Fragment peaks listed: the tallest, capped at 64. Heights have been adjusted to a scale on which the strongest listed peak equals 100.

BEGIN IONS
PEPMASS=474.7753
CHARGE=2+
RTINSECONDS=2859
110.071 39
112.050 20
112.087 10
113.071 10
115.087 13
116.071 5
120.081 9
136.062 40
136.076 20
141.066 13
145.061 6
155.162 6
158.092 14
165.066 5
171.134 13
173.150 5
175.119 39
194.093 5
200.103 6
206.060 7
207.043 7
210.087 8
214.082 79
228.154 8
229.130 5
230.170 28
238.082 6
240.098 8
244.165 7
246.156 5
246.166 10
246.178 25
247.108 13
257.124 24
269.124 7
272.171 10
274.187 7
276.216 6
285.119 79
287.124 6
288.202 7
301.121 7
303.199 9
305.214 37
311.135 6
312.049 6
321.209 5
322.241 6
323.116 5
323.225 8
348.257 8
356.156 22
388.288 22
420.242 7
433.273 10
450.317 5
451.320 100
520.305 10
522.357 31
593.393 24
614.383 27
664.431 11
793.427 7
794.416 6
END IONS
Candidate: [Acetyl]-GNAAAAK[TMTpro] (confident)
PTMs: acetylation on the N-terminus and a TMTpro tag on K7
Error: -0.0 ppm
Share of listed intensity explained: 40%
Bonds covered: 5 of 6
Source protein: cAMP-dependent protein kinase catalytic subunit alpha (PRKACA, P17612)
Residues: 2-8
Measured neutral mass: 947.536 Da
Order not fixed by the main ion series: G1-N2
Peak annotations: 214.082 -> b2, 257.124 -> a3, 285.119 -> b3, 305.214 -> intact tag, 356.156 -> b4, 451.320 -> y1, 522.357 -> y2, 593.393 -> y3, 664.431 -> y4

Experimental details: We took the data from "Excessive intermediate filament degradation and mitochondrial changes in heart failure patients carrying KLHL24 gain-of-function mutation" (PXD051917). The biological source of the sample is Homo sapiens. The proteins had been digested by trypsin. Fragmentation by HCD; spectra measured on Orbitrap Exploris 480.